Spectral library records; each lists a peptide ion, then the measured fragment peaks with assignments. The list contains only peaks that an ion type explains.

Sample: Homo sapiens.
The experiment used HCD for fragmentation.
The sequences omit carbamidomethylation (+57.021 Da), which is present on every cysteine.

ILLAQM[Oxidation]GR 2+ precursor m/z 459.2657
	157.134;7 <internal-LA-CO>
	158.093;3 <y1-NH3>
	175.119;6 <y1>
	185.129;6 <internal-LA>
	199.181;90 <a2>
	200.104;2 <internal-AQ>
	227.176;48 <b2>
	232.141;6 <y2>
	254.120;2 <y4 2+>
	298.214;3 <internal-LLA>
	313.189;2 <internal-LAQ>
	315.177;3 <y3-CH4SO>
	340.261;4 <b3>
	346.183;2 <y6 2+>
	379.175;6 <y3>
	443.237;14 <y4-CH4SO>
	489.223;2 <y4-H2O>
	490.208;3 <y4-NH3>
	507.236;20 <y4>
	514.275;41 <y5-CH4SO>
	578.273;43 <y5>
	627.359;100 <y6-CH4SO>
	691.357;65 <y6>
	740.443;11 <y7-CH4SO>
	804.443;8 <y7>
Confidence: near certain

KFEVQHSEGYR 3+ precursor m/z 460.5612
	110.071;75 <imm. H>
	120.081;24 <imm. F>
	136.076;8 <imm. Y>
	175.119;26 <y1>
	228.135;7 <internal-VQ>
	249.122;28 <internal-FE-CO>
	277.118;45 <internal-FE>
	365.665;13 <y6-H2O 2+>
	374.673;27 <y6 2+>
	376.187;11 <internal-FEV>
	385.204;8 <b6 2+>
	387.204;8 <b3-H2O>
	395.204;33 <y3>
	429.697;18 <y7-H2O 2+>
	430.191;24 <y7-NH3 2+>
	454.562;8 <precursor-H2O 3+>
	454.888;29 <precursor-NH3 3+>
	479.230;5 <y8-H2O 2+>
	488.235;21 <y8 2+>
	524.246;32 <y4>
	543.755;21 <y9-H2O 2+>
	544.249;20 <y9-NH3 2+>
	552.760;17 <y9 2+>
	611.278;100 <y5>
	615.316;14 <b5-NH3>
	617.780;15 <y10-NH3 2+>
	626.291;58 <y10 2+>
	632.337;9 <b5>
	730.325;13 <y6-H2O>
	748.336;67 <y6>
	876.397;23 <y7>
	975.463;19 <y8>
Confidence: near certain

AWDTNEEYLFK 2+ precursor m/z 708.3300
	120.081;13 <imm. F>
	129.102;23 <y1-H2O>
	130.086;18 <y1-NH3>
	136.076;12 <imm. Y>
	147.113;33 <y1>
	159.092;39 <imm. W>
	216.098;6 <internal-TN>
	217.082;10 <internal-DT>
	226.082;9 <internal-NE-H2O>
	230.129;100 <a2>
	244.092;10 <internal-NE>
	258.123;64 <b2>
	276.170;5 <y2-H2O>
	277.154;5 <y2-NH3>
	294.181;35 <y2>
	302.113;17 <internal-WD>
	407.265;21 <y3>
	460.168;6 <internal-DTNE>
	536.202;6 <internal-NEEY>
	570.328;25 <y4>
	699.373;13 <y5>
	828.411;12 <y6>
	942.457;13 <y7>
	1043.505;24 <y8>
	1140.517;10 <y9-H2O>
	1158.532;56 <y9>
Confidence: near certain

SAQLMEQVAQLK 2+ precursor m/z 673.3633
	101.071;100 <imm. Q>
	104.053;22 <imm. M>
	129.102;28 <y1-H2O>
	130.086;17 <y1-NH3>
	131.082;38 <a2>
	147.113;24 <y1>
	159.077;37 <b2>
	171.114;6 <internal-VA>
	200.103;23 <internal-AQ>
	214.155;15 <internal-QL-CO>
	228.134;4 <internal-QV>
	240.098;9 <internal-EQ-H2O>
	242.150;11 <internal-QL>
	258.109;4 <internal-EQ>
	260.198;20 <y2>
	261.091;7 <internal-ME>
	287.135;47 <b3>
	299.173;9 <internal-QVA>
	313.185;6 <internal-AQL>
	370.246;9 <y3-H2O>
	371.229;11 <y3-NH3>
	372.225;3 <a4>
	388.254;12 <y3>
	389.149;15 <internal-MEQ>
	400.218;14 <b4>
	459.294;29 <y4>
	488.216;3 <internal-MEQV>
	531.264;4 <b5>
	558.361;13 <y5>
	585.819;4 <y10-NH3 2+>
	669.391;4 <y6-NH3>
	686.416;12 <y6>
	815.462;24 <y7>
	946.502;27 <y8>
	1059.589;22 <y9>
	1170.619;4 <y10-NH3>
Confidence: near certain